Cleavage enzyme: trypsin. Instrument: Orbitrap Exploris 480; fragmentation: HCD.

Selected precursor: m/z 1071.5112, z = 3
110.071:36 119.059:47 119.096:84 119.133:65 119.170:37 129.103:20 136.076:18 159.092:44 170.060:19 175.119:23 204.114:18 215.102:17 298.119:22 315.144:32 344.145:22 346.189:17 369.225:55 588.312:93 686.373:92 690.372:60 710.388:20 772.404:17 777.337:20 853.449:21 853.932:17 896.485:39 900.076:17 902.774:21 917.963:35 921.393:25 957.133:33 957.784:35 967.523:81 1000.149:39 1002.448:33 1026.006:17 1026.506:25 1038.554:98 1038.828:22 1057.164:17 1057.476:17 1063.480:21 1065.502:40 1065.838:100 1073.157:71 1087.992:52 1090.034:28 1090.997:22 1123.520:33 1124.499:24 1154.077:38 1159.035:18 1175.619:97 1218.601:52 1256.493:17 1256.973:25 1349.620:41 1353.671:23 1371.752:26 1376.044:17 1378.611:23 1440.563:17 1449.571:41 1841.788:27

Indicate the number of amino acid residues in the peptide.
Residue count: 29.

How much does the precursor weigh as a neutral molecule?
3211.512 Da; that is (m/z − 1.00728) times 3.

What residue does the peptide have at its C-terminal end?
It is arginine (R).

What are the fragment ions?
1065.838,precursor-17(3+)
1038.554,y10
1175.619,y11
588.312,y11(2+)
686.373,y13(2+)
967.523,y9
1087.992,b19(2+)
1218.601,y22(2+)
1065.502,precursor-18(3+)
896.485,y8
1000.149,y27(3+)
1154.077,y21(2+)
110.071,H immonium
917.963,y17(2+)
1123.520,b20(2+)
957.133,y26(3+)
1090.034,y20(2+)
1841.788,b16
1371.752,y13
921.393,b16(2+)
1026.506,y19(2+) isotope
1378.611,b12
1353.671,y25(2+)
175.119,y1
344.145,b3
853.449,y16(2+)
710.388,y6
777.337,b7
1159.035,b21(2+)
136.076,Y immonium
1026.006,y19(2+)
215.102,b2

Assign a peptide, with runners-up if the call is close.
#1 VDEYGNVEKQTDEYGNPVHAASVTYVATR: 99%